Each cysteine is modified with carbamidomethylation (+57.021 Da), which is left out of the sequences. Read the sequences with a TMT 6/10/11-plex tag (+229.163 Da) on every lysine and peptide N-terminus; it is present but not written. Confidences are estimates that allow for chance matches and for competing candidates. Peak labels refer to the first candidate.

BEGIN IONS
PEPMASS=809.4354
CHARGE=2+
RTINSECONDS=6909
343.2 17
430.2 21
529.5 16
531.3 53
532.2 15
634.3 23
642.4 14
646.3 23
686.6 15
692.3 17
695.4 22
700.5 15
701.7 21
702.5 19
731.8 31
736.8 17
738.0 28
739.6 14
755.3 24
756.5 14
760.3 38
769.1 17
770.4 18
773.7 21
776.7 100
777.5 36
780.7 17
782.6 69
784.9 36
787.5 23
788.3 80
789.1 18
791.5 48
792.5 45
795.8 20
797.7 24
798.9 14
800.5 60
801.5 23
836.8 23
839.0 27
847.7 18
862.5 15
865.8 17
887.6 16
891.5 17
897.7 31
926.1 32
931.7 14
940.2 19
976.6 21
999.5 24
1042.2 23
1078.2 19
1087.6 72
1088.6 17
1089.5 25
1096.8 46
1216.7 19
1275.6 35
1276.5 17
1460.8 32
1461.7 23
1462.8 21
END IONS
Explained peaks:
y4: 531.3
y5 +D: 646.3
y7 +SE: 862.5
y8 +N: 976.6
y9 +L: 1089.5
y11 +SV: 1275.6
b1 +L: 343.2
b2 +S: 430.2
b3 +V: 529.5
b4 +L: 642.4
b8: 1087.6
b9 +E: 1216.7
b5-NH3: 739.6
precursor-H2O++: 800.5
y4 isotope: 532.2
b8 isotope: 1088.6
y11 isotope: 1276.5
Best candidate: LSVLNSEDELNR (confidence 99%)
Mass error: -0.6 ppm; Matched intensity: 26%; Bonds covered: 8 of 11; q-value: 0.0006; Organism: Homo sapiens; Measured neutral mass: 1616.856 Da; Stretches of unproven order: S6-E7, L10-R12

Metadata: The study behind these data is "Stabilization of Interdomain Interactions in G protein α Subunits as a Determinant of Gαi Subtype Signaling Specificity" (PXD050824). The sample is from Homo sapiens. Enzymatic digestion was performed using trypsin. Acquisition: CID on Orbitrap Fusion. MS2 resolution: low (0.5 m/z tolerance).